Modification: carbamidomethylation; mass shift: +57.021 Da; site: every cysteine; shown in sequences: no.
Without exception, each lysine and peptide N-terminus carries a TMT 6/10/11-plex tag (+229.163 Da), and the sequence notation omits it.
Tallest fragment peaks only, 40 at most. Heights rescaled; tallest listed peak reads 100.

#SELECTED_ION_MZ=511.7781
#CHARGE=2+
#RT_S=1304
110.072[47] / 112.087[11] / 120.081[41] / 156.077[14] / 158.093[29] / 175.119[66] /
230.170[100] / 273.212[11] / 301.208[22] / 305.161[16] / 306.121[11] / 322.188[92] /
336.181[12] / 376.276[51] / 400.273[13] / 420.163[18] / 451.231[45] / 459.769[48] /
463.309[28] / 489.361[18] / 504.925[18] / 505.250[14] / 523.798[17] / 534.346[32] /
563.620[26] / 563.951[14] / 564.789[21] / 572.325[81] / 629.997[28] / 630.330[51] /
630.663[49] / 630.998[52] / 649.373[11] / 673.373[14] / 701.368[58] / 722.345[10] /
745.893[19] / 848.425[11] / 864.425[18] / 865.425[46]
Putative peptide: AVGDEFR (firm)
PTMs: only the fixed ones
Elemental formula: C42[13C]4H72N11[15N]O14
Monoisotopic mass: 1021.5395 Da
Mass error: +2.0 ppm
Matched intensity: 48%
Backbone bonds with an ion: 5 of 6
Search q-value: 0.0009
Neutral mass: 1021.542 Da
Identified fragments: 112.087 is imm(R-NH3), 120.081 is imm(F), 158.093 is y1-NH3, 175.119 is y1, 230.170 is tag ion, 273.212 is a1, 301.208 is b1, 305.161 is y2-NH3, 322.188 is y2, 400.273 is b2, 451.231 is y3, 572.325 is b4, 673.373 is a5, 701.368 is b5, 722.345 is y6

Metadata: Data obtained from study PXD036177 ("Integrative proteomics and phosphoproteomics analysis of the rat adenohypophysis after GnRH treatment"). This one is from Rattus norvegicus. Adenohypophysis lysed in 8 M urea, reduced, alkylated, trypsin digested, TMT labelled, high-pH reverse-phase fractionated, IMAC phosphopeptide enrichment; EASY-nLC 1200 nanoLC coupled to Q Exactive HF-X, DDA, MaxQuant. Sample details: material: adenohypophysis; multiplexed conditions: negative control and GnRH (gonadorelin) treated. For digestion, trypsin was used. The peptide ions were fragmented by HCD.